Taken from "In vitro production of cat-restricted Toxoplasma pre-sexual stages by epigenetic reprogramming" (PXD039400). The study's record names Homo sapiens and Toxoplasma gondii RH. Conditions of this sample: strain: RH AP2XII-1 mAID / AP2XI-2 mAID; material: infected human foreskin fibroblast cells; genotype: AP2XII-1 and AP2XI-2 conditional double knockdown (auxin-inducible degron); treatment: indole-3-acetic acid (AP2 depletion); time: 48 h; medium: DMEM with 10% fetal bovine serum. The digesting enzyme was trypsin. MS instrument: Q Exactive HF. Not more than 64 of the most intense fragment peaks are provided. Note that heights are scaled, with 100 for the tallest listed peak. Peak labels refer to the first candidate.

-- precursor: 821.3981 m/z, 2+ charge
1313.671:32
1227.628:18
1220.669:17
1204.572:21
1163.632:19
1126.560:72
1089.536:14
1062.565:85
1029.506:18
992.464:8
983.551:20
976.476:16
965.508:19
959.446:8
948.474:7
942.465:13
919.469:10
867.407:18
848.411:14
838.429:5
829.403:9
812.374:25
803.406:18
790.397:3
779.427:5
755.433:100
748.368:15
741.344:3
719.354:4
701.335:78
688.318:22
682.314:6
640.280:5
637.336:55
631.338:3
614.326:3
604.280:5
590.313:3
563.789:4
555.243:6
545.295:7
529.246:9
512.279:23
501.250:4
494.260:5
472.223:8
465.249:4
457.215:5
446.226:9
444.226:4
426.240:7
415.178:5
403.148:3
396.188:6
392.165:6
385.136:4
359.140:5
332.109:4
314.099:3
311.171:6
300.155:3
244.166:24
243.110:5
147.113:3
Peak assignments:
y1 147.113
y3 457.215
y4 604.280
y5 701.335
y6 829.403
y7 942.465
y8 1029.506
y9 1126.560
y9 2+ 563.789
y10 1227.628
b3 300.155
b4 415.178
y5-CH4SO 637.336
y8-CH4SO 965.508
y9-CH4SO 1062.565
b7-H2O 682.314
precursor-H2O 2+ 812.374
internal-DDT-H2O 314.099
internal-DDT 332.109
internal-PFM(+15.99) 392.165
internal-ADDT 403.148
Interpretation: LADDTPSLQPFM(+15.99)YK, probability 0.99
PTMs: oxidation on M12
Elemental formula: C74H112N16O24S
Calculated monoisotopic mass: 1640.7756 Da
Error: +3.7 ppm
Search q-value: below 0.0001
Protein: Putative transmembrane protein (BN1205_025590, B6KJ93)
Position in protein: 176-189
Stretches of unproven order: L1-D3, M12-Y13